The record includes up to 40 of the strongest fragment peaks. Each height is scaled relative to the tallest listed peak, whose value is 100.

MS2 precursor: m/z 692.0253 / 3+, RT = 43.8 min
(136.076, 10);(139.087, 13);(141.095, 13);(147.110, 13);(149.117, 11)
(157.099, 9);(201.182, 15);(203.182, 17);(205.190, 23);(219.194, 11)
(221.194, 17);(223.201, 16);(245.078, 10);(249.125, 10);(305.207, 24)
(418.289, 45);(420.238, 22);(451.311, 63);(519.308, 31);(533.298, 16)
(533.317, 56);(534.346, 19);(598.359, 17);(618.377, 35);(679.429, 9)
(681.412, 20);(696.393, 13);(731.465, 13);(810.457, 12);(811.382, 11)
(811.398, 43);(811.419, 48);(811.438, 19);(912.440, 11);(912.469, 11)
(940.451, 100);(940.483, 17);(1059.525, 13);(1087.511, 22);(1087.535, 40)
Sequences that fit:
* [iTRAQ8plex]-IDYDEFLEFM[Oxidation]K[iTRAQ8plex] 0.99
Calculated mass: 2073.0590 Da | Error: -2.4 ppm | Bonds covered: 8 of 10 | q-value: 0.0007 | Source protein: Troponin C, slow skeletal and cardiac muscles (TNNC1, A0ABI8A9P0) | Protein positions: 204-214 | Organism: Felis catus | Stretches of unproven order: L7-F9
Matched peaks: Y immonium = 136.076, int DE = 245.078, b(1) = 418.289, y(1) = 451.311, b(2) = 533.317, y(2) = 598.359, b(3) = 696.393, b(4) = 811.419, b(5) = 940.451, a(6) = 1059.525, b(6) = 1087.535

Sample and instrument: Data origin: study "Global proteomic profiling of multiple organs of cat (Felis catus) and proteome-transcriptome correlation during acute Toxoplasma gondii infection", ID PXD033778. The sample was taken from Felis catus. Conditions of this sample: time: 7 days post-infection. Digestion protease: trypsin. Acquisition instrument: TripleTOF 5600.